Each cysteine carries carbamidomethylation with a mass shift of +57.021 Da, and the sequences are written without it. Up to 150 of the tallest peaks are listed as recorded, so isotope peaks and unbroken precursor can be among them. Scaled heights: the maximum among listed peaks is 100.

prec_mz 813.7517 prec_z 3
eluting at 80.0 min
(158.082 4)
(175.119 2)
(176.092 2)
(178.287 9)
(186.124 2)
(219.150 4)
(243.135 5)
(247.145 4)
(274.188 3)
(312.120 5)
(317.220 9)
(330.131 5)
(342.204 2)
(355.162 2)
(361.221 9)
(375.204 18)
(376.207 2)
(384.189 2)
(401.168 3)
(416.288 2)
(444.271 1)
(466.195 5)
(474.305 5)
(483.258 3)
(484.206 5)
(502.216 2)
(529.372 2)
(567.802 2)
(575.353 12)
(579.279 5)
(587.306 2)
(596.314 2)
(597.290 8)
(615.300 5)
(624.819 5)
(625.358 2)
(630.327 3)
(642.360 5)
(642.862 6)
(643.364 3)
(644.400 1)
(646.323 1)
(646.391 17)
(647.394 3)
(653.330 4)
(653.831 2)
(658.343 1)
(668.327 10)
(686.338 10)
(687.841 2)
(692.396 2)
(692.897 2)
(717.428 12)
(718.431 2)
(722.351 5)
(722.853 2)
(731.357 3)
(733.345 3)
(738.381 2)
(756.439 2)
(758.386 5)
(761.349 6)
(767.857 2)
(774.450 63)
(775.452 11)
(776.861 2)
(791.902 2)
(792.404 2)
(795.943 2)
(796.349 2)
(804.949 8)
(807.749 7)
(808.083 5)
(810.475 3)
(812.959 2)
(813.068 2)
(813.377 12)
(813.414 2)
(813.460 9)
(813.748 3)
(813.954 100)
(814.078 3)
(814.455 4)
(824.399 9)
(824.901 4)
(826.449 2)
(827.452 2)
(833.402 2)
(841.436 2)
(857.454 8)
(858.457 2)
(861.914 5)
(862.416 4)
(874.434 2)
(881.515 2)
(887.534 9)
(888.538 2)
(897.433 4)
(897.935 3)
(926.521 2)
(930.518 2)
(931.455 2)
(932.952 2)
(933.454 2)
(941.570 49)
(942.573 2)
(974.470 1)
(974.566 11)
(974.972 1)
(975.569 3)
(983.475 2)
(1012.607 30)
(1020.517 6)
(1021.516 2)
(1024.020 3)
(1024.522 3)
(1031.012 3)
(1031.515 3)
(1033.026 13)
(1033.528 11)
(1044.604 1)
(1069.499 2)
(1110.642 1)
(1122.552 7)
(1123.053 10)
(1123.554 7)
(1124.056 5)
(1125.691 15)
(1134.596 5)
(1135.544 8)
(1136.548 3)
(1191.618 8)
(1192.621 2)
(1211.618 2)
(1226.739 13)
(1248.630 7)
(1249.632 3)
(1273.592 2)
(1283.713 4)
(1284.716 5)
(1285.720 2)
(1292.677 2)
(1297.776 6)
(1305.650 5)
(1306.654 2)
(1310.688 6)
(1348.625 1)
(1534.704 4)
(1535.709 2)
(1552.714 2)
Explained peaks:
175.119  y1+
274.188  y2+
361.221  y3+
474.305  y4+
575.353  y5+
646.391  y6+
717.428  y7+
774.450  y8+
887.534  y9+
444.271  y9++
974.566  y10+
1134.596  y11+
567.802  y11++
1191.618  y12+
596.314  y12++
791.902  y15++
841.436  y16++
1033.026  y20++
247.145  b2+
375.204  b3+
630.327  b6+
758.386  b7+
857.454  b8+
1020.517  b9+
1135.544  b10+
1248.630  b11+
1305.650  b12+
1552.714  b14+
756.439  y8-H2O+
587.306  y12-H2O++
1024.020  y20-H2O++
1534.704  b14-H2O+
219.150  a2+
807.749  p-H2O+++
813.748  p+++
384.189  QPGT internal
483.258  PGTQV internal
646.323  PGTQVY internal
376.207  b3+ iso1
647.394  y6+ iso1
718.431  y7+ iso1
775.452  y8+ iso1
792.404  y15++ iso1
808.083  p-H2O+++ iso1
814.078  p+++ iso1
858.457  b8+ iso1
888.538  y9+ iso1
975.569  y10+ iso1
1021.516  b9+ iso1
1024.522  y20-H2O++ iso1
1033.528  y20++ iso1
1136.548  b10+ iso1
1192.621  y12+ iso1
1249.632  b11+ iso1
1306.654  b12+ iso1
1535.709  b14-H2O+ iso1
Interpretation: FVQPGTQVYDLGCSLGAATLSVR
Probability: 0.99
Close rivals: nothing close
Molecular formula: C107H171N29O34S
Monoisotopic mass: 2438.2264 Da
Precursor error: +2.8 ppm
Intensity explained: 38%
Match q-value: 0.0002
Taxon: Escherichia coli
Observed mass: 2438.233 Da

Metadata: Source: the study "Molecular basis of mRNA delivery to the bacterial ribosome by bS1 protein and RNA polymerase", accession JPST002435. Source species: Escherichia coli. Sample conditions: fraction: peptide SEC fraction 8. Proteins were proteolysed with trypsin. The instrument was Orbitrap Fusion Lumos, and the fragmentation method was HCD.